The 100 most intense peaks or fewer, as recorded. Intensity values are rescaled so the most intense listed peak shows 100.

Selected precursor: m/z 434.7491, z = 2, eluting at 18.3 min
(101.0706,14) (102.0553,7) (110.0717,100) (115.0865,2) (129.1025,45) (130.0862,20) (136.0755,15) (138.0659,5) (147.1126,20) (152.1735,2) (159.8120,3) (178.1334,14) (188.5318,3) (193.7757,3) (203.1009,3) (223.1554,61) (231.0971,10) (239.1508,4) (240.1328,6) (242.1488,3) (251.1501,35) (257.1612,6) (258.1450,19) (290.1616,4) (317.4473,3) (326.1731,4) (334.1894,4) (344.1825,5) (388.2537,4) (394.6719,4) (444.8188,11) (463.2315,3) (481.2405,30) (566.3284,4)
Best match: HITELQK, leaning, 80%; or another sequence or form, doubtful, 20%
Annotated peaks: imm. H 110.07 | a_2 223.16 | y_1-H2O 129.10 | b_2 251.15 | b_4 481.24 | y_1 147.11 | y_1-NH3 130.09 | y_2-NH3 258.15 | imm. Q 101.07 | TE internal 231.10 | imm. E 102.06 | y_2-H2O 257.16 | ITE internal 344.18 | y_3 388.25 | ITE-H2O internal 326.17 | b_3-H2O 334.19 | b_4-H2O 463.23 | LQ internal 242.15 | TE-CO internal 203.10

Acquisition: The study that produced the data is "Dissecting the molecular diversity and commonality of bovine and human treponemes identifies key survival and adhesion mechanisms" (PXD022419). Sample conditions: material: cell pellet. Digestion enzyme: trypsin. Acquisition instrument: Q Exactive.